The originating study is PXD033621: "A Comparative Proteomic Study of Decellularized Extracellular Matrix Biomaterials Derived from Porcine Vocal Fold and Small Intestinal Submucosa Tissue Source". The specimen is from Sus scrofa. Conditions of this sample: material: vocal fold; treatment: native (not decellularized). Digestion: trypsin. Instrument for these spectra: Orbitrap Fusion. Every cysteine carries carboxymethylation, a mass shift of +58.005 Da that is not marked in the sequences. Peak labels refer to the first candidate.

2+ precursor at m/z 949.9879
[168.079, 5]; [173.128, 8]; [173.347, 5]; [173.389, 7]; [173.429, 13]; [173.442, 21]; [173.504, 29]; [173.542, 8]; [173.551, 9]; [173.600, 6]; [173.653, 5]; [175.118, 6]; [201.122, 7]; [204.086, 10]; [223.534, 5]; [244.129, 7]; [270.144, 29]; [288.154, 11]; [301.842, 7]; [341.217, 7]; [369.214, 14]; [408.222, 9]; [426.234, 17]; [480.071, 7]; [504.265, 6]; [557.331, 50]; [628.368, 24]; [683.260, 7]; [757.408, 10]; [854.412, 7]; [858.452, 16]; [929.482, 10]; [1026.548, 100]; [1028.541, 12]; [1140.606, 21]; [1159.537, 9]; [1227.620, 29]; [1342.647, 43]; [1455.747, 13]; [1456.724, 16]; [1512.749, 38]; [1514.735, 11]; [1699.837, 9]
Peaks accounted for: 173.13 a2, 201.12 b2, 244.13 internal-SVG, 270.14 b3-H2O, 288.15 b3, 369.21 b4-H2O, 426.23 b5-H2O, 557.33 b6, 628.37 y6, 757.41 y7, 858.45 y8, 929.48 y9, 1026.55 y10, 1140.61 y11, 1227.62 y12, 1342.65 b14, 1455.75 y14, 1512.75 y15
Peptide call: SLSVGLDSNPATEAPEALK, probability 99%
Share of listed intensity explained: 66%